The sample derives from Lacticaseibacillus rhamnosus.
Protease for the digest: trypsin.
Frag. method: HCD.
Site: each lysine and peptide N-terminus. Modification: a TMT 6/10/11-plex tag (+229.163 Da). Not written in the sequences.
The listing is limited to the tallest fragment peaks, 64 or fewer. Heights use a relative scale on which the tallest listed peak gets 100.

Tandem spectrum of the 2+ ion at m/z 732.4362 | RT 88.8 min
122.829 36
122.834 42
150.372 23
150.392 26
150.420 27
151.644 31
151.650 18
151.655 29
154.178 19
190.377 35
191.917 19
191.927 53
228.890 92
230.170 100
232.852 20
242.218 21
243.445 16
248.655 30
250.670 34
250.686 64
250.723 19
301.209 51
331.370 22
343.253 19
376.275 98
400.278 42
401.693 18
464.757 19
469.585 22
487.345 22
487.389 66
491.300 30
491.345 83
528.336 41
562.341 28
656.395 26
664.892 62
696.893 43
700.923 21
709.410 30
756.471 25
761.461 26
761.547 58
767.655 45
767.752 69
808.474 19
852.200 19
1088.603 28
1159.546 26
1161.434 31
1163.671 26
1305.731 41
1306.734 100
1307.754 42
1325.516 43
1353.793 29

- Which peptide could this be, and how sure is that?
  AVQQVFADK - 0.99

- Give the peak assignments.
  230.17 [cleaved tag], 376.28 [y1+], 301.21 [b1+], 400.28 [b2+], 528.34 [b3+], 709.41 [y4+], 491.30 [y2+], 1088.60 [b8+], 562.34 [y3+], 656.40 [b4+], 1163.67 [y8+], 808.47 [y5+]

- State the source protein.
  DUF2325 domain-containing protein (CYJ91_11260, A0AAP8IYA7), residues 308 to 316; it is shared, with other genes numbering 3.

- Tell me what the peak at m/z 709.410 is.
  m/z 709.410 is due to y4+, that is, the last 4 residues (FADK), charge 1+.